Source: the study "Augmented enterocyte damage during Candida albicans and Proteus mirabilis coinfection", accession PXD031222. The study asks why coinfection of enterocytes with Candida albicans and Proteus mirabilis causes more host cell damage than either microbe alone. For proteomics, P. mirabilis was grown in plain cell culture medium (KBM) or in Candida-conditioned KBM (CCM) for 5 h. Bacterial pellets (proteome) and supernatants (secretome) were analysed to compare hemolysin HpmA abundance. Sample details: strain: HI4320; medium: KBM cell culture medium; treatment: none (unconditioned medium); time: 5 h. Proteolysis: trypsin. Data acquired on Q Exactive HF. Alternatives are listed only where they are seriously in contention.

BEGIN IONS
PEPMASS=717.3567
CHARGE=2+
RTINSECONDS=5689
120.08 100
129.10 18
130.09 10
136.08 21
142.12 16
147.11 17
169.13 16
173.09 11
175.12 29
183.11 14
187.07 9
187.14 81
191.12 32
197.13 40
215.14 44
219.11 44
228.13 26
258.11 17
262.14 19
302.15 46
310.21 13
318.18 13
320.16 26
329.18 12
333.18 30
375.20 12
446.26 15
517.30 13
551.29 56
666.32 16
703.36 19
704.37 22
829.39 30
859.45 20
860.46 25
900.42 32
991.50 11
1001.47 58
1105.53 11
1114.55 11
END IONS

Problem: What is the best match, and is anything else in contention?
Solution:
* FATITAYDASFAR | 99%

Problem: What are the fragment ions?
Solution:
| m/z | ion |
|---|---|
| 175.12 | y1 |
| 551.29 | y5 |
| 666.32 | y6 |
| 829.39 | y7 |
| 900.42 | y8 |
| 1001.47 | y9 |
| 1114.55 | y10 |
| 219.11 | b2 |
| 320.16 | b3 |
| 302.15 | b3-H2O |
| 191.12 | a2 |
| 173.09 | int(AT) |
| 187.07 | int(DA) |
| 120.08 | F immonium |
| 136.08 | Y immonium |
Probable second peptide in the scan: ITLNMGVGEAIADK (2+), giving y1 147.11, b2 215.14, y2 262.14, y3 333.18, y4 446.26, y5 517.30, y7 703.36, y9 859.45